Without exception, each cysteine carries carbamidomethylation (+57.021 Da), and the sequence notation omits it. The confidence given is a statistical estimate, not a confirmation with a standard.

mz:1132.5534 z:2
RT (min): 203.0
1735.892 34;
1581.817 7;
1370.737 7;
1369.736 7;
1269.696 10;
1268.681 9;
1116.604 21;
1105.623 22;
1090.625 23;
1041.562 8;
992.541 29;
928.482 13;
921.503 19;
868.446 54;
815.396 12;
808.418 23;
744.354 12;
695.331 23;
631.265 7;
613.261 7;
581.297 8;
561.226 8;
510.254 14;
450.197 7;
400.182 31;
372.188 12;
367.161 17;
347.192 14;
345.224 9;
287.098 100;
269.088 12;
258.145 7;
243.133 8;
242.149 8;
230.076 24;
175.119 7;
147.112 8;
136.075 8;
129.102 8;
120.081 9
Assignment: [Carbamyl]-DAGIEPGPDTYLALLNAYAEK
Reliability: 99%
Modifications: carbamylation on the N-terminus; Elemental formula: C101H154N24O35; Monoisotopic mass: 2263.1008 Da; Explained intensity: 78%; Bond coverage: 16 of 20; Organism: Homo sapiens; Order not shown by the fragments: D1-A2, P6-G7, P8-D9, A19-E20
Fragment ions:
| m/z | ion |
|---|---|
| 147.112 | y1 |
| 347.192 | y3 |
| 510.254 | y4 |
| 581.297 | y5 |
| 695.331 | y6 |
| 808.418 | y7 |
| 921.503 | y8 |
| 992.541 | y9 |
| 1105.623 | y10 |
| 1268.681 | y11 |
| 1369.736 | y12 |
| 1581.817 | y14 |
| 1735.892 | y16 |
| 868.446 | y16²⁺ |
| 230.076 | b2 |
| 287.098 | b3 |
| 400.182 | b4 |
| 129.102 | y1-H2O |
| 258.145 | y2-H2O |
| 269.088 | b3-H2O |
| 372.188 | a4 |
| 242.149 | internal AGI |
| 243.133 | internal IE |
| 367.161 | internal PGPD |
| 136.075 | imm Y |
| 1269.696 | y11 iso1 |
| 1370.737 | y12 iso1 |

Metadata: Origin (species): Homo sapiens. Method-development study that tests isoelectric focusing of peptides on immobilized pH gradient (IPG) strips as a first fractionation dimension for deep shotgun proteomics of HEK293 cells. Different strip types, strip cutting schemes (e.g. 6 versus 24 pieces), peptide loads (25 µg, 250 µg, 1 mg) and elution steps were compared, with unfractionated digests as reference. Conditions of this sample: run type: fraction series; strain: HEK293; material: cells; dose: 250 µg peptide; fraction: 01. Digestion protease: trypsin. Frag. method: HCD.